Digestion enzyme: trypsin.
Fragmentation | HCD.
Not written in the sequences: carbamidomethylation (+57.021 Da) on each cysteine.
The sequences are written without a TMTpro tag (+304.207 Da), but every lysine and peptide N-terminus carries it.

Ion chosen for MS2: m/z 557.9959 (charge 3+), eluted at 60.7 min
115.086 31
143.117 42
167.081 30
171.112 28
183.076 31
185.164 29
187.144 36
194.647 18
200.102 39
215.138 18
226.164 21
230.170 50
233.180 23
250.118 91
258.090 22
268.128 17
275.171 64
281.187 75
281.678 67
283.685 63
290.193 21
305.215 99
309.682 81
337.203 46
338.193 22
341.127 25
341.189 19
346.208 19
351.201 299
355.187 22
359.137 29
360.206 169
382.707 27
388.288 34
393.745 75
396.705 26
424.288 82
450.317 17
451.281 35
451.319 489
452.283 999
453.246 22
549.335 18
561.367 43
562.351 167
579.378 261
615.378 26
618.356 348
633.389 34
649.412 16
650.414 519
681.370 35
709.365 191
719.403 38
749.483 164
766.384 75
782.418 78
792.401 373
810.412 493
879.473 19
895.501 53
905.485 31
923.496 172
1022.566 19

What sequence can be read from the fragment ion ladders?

Since the precursor at m/z 557.9959 has charge 3+, its neutral mass is 1670.966 Da.

y ladder (C-terminus first), start = water + proton (19.018):
y1 451.319: +432.301 = K(+304.21)
y2 579.378: +128.059 = Q
y3 650.414: +71.036 = A
y4 749.483: +99.069 = V
Whole peptide (MH+) minus the last y ion: 922.49 = an open gap

The b ladder begins at 1.007 (a proton) and is read from the N-terminus:
b1 452.283: +451.276 = F with the terminal +304.21
b2 549.335: +97.052 = P
b3 709.365: +160.030 = C(+57.02)
b4 810.412: +101.047 = T
b5 923.496: +113.084 = L/I
b6 1022.566: +99.070 = V
MH+ minus water minus the last b ion: 631.40 = an open gap

Answer: the peptide is FPCTLVAQK, with calculated mass 1670.967 Da. Caveat: nothing in these steps tells L from I.

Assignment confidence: 0.99
Annotation: internal-VA-CO 143.117, internal-VA 171.112, internal-TL-CO 187.144, internal-AQ 200.102, internal-TL 215.138, y1++ 226.164, internal-PC 258.090, y2-NH3++ 281.678, y2++ 290.193, intact tag 305.215, internal-PCT-H2O 341.127, internal-PCT 359.137, a1 424.288, y1 451.319, b1 452.283, b2 549.335, y2-H2O 561.367, y2-NH3 562.351, y2 579.378, y3-NH3 633.389, y3 650.414, a3 681.370, b3 709.365, y4 749.483, a4 782.418, b4-H2O 792.401, b4 810.412, a5 895.501, b5-H2O 905.485, b5 923.496, b6 1022.566